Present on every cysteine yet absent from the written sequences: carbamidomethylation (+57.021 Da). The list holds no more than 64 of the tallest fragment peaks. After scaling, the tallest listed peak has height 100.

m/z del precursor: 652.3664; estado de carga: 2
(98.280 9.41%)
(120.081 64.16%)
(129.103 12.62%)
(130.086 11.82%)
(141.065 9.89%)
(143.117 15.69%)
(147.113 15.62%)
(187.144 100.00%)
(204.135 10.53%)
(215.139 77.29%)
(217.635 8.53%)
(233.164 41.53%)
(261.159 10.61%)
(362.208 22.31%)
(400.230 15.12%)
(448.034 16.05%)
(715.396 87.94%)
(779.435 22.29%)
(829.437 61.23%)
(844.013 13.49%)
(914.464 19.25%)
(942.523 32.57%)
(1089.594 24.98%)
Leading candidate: TLFINPTEIQK
Estimated confidence: 0.99
Also possible: none in contention
Elemental formula: C60H98N14O18 | Monoisotopic mass: 1302.7184 Da | Intensity explained: 80% | Bond coverage: 5 of 10
Peak assignments: immonium F at 120.081; y(1)-H2O at 129.103; y(1)-NH3 at 130.086; y(1) at 147.113; a(2) at 187.144; b(2) at 215.139; internal LF-CO at 233.164; internal LF at 261.159; b(3) at 362.208; y(6) at 715.396; y(7) at 829.437; y(8) at 942.523; y(9) at 1089.594

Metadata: Species: Paramecium tetraurelia. Peptides were produced with trypsin as the protease. The experiment used timsTOF Pro 2 as its mass spectrometer.